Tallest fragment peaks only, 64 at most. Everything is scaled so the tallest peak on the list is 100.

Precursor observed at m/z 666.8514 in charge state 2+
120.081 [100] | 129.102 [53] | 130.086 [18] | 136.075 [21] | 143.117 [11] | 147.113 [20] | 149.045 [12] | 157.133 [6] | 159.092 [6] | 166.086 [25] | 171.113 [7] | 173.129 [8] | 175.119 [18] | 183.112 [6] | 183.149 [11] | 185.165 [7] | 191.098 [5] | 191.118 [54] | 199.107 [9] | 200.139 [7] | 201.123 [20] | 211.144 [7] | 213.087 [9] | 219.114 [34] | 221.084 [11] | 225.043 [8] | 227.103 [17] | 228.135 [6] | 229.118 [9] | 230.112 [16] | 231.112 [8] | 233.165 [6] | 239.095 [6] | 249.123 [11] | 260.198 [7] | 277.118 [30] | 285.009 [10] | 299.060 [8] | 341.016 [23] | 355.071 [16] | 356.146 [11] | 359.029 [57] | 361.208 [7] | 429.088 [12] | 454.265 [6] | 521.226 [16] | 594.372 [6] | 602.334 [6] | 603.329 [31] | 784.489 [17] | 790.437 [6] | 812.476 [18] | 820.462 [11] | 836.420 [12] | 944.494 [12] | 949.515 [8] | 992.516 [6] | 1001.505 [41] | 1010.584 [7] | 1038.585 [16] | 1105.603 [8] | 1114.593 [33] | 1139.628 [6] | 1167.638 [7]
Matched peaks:
166.09 → y1
521.23 → y4
944.49 → y8
1001.51 → y9
1114.59 → y10
219.11 → b2
602.33 → b6
812.48 → b8
1038.59 → b10
1167.64 → b11
277.12 → y2-H2O
191.12 → a2
784.49 → a8
1010.58 → a10
1139.63 → a11
228.14 → int(LGG)
356.15 → int(PEE)
120.08 → immonium F
Leading candidate: AFLGGRPLPEEF
Confidence in the match: firm
Mods: none
Elemental formula: C63H93N15O17
Error: +0.6 ppm
Cleavages seen: 7 of 11
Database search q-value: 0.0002
Residues whose order the peaks leave open: A1-F2, G5-R6, P7-L8, P9-E10

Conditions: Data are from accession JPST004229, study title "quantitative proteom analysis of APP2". organism=Arabidopsis thaliana. Peptides were generated by digestion with trypsin. Measured on Orbitrap Exploris 480 (HCD).